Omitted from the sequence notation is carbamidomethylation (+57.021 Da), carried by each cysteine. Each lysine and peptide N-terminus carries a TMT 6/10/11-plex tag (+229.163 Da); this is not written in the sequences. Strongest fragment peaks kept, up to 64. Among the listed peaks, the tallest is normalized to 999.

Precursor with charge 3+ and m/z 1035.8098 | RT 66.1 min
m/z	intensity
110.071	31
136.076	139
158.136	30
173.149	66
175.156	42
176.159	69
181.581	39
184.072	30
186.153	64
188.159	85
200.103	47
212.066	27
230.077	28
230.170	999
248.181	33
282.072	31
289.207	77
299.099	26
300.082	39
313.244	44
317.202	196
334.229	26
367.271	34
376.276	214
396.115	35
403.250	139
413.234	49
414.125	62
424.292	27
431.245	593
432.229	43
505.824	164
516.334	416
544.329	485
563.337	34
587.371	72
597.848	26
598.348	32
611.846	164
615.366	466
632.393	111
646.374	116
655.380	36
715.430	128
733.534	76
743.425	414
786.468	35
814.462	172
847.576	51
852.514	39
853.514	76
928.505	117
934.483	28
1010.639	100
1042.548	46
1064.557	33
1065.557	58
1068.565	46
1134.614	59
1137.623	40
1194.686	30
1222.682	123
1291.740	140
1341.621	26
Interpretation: SNIAQANNS[+79.9663]DDNYPS[+79.9663]DYNKK
Estimated confidence: highly likely
Alternatives: SNIAQANNSDDNY[+79.9663]PS[+79.9663]DYNKK [less likely]
Same sequence; the site is what is uncertain.
Theoretical neutral mass: 3104.4098 Da
Error: -0.7 ppm
Explained intensity: 78%
Cleavages seen: 13 of 19
Protein match: Adenylyl cyclase beta (PF3D7_0802600, C0H4R1)
Position in protein: 276-295
Taxon: Plasmodium falciparum
Measured neutral mass: 3104.408 Da
Explained peaks (top candidate): 230.170 intact tag, 431.245 b2, 544.329 b3, 615.366 b4, 516.334 a3, 743.425 b5, 376.276 y1, 317.202 b1, 814.462 b6, 505.824 y4++, 1291.740 y7-H3PO4, 136.076 immonium Y, 403.250 a2, 715.430 a5, 928.505 b7, 646.374 y7-H3PO4++, 1010.639 y4, 289.207 a1, 733.534 y2, 587.371 a4, 847.576 y3, 413.234 b2-H2O, 200.103 internal-AQ, 1042.548 b8, 786.468 a6, 563.337 y5++, 367.271 y2++, 598.348 y6-H3PO4++ isotope, 1194.686 y6-H3PO4, 230.077 internal-DN, 424.292 y3++, 1341.621 b11-H3PO4, 597.848 y6-H3PO4++

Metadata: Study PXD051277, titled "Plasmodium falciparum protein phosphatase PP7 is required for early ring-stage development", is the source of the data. Sample source (organism): Plasmodium falciparum 3D7. Conditions of this sample: strain: 3D7 DiCre PP7-HA:loxP; material: schizonts (saponin-lysed parasite pellet); medium: RPMI 1640 with Albumax II in human erythrocytes; extract: SMOAC phosphopeptide enrichment, basic reversed-phase fractionation; tmt channels: vehicle (DMSO) vs rapamycin-induced PP7 disruption, 5 each; fraction: fraction 4. The protein sample was treated with trypsin for digestion. The spectra come from Orbitrap Eclipse, and fragmentation was by HCD.